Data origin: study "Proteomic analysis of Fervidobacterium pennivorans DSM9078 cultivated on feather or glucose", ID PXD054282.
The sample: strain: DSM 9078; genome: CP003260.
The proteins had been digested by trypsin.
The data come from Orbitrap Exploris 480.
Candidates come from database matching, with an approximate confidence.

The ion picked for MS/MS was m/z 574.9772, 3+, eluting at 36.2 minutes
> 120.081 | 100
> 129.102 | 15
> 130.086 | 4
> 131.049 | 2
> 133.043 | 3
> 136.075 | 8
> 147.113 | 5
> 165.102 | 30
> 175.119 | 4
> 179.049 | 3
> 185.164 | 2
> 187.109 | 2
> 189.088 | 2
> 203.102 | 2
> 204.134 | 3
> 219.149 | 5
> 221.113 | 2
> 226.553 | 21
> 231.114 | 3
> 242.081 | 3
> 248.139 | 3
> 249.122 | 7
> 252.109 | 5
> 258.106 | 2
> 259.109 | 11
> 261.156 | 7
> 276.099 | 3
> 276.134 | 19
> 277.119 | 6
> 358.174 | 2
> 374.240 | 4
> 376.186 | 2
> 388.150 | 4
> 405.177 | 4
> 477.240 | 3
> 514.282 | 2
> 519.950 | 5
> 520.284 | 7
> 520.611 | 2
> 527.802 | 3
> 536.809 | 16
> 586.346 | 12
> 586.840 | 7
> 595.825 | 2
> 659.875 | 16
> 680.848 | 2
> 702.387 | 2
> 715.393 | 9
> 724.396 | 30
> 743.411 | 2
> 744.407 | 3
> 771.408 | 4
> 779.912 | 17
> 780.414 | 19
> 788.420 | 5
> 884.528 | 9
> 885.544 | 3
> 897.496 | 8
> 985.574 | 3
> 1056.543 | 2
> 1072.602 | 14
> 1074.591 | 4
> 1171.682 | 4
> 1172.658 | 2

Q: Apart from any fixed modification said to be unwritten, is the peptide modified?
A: None to report.

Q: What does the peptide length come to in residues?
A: Number of residues: 15.

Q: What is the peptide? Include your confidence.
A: FQEFVSTPRKELGGK (prob. 0.99)

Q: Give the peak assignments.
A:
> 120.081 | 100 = immonium F
> 129.102 | 15 = y1-H2O
> 130.086 | 4 = y1-NH3
> 131.049 | 2 = ?
> 133.043 | 3 = ?
> 136.075 | 8 = ?
> 147.113 | 5 = y1
> 165.102 | 30 = ?
> 175.119 | 4 = ?
> 179.049 | 3 = ?
> 185.164 | 2 = ?
> 187.109 | 2 = y2-NH3
> 189.088 | 2 = ST internal
> 203.102 | 2 = ?
> 204.134 | 3 = y2
> 219.149 | 5 = ?
> 221.113 | 2 = ?
> 226.553 | 21 = ?
> 231.114 | 3 = ?
> 242.081 | 3 = ?
> 248.139 | 3 = a2
> 249.122 | 7 = EF-CO internal
> 252.109 | 5 = ?
> 258.106 | 2 = QE internal
> 259.109 | 11 = b2-NH3
> 261.156 | 7 = y3
> 276.099 | 3 = ?
> 276.134 | 19 = b2
> 277.119 | 6 = EF internal
> 358.174 | 2 = EFV-H2O internal
> 374.240 | 4 = y4
> 376.186 | 2 = EFV internal
> 388.150 | 4 = b3-NH3
> 405.177 | 4 = b3
> 477.240 | 3 = ?
> 514.282 | 2 = ?
> 519.950 | 5 = ?
> 520.284 | 7 = ?
> 520.611 | 2 = ?
> 527.802 | 3 = y10-H2O++
> 536.809 | 16 = y10++
> 586.346 | 12 = y11++
> 586.840 | 7 = ?
> 595.825 | 2 = ?
> 659.875 | 16 = y12++
> 680.848 | 2 = ?
> 702.387 | 2 = ?
> 715.393 | 9 = y13-H2O++
> 724.396 | 30 = y13++
> 743.411 | 2 = ?
> 744.407 | 3 = ?
> 771.408 | 4 = ?
> 779.912 | 17 = b14-H2O++
> 780.414 | 19 = b14-H2O++ isotope
> 788.420 | 5 = y14++
> 884.528 | 9 = y8
> 885.544 | 3 = ?
> 897.496 | 8 = ?
> 985.574 | 3 = y9
> 1056.543 | 2 = ?
> 1072.602 | 14 = y10
> 1074.591 | 4 = ?
> 1171.682 | 4 = y11
> 1172.658 | 2 = ?

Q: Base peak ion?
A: The signal at m/z 120.081 is annotated immonium F: the immonium ion of phenylalanine.